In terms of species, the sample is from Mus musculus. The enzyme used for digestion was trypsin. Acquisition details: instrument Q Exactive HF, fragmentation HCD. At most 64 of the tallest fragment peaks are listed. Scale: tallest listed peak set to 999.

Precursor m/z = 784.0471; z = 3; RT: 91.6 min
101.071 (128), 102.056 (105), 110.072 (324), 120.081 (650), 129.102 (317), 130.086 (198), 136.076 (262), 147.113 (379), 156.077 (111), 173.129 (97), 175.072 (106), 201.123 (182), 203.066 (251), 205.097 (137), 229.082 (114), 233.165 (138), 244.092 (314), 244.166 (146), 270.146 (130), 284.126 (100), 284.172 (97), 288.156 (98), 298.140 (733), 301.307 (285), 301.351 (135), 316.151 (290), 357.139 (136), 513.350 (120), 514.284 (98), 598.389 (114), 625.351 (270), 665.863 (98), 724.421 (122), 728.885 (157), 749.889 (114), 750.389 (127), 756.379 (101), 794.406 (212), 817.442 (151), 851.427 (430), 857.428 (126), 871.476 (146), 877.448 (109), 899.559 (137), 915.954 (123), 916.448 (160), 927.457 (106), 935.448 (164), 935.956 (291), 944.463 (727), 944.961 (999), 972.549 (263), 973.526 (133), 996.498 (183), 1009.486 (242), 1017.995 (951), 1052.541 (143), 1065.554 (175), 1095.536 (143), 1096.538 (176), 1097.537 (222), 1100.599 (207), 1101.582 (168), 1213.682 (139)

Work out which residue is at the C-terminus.
Lysine (K).

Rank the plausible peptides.
DSIFGENMNELQTFVANRHK
Probability: 0.99

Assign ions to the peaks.
101.071  imm Q
102.056  imm E
110.072  imm H
120.081  imm F
129.102  y1-H2O
130.086  y1-NH3
147.113  y1
173.129  int SI-CO
175.072  a2
201.123  int SI
203.066  b2
205.097  int FG
244.092  int EN
284.172  y2
288.156  a3
298.140  b3-H2O
316.151  b3
625.351  y5
724.421  y6
728.885  y12^2
794.406  y13^2
851.427  y14^2
915.954  y15^2
916.448  y15^2 isotope
935.448  y16-H2O^2
935.956  y16-NH3^2
944.463  y16^2
944.961  y16^2 isotope
972.549  y8
1009.486  y17-NH3^2
1017.995  y17^2
1100.599  y9
1213.682  y10

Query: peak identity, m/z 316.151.
Ion b3 is the peak at m/z 316.151: the first 3 residues (DSI), charge 1+.